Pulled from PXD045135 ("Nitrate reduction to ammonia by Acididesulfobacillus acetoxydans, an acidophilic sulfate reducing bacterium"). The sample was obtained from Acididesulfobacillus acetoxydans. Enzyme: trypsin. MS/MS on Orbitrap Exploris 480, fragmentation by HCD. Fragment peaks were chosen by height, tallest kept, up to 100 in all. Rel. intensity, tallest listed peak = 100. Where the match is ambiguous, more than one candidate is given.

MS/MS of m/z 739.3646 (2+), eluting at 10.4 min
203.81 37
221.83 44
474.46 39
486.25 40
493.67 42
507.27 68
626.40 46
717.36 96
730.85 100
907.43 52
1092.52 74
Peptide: TGARGEAAAGEAGFGR (confidence 0.60)
Neutral mass: 1476.715 Da
Explained peaks: y5 (507.27); precursor-NH3++ (730.85); y12 (1092.52)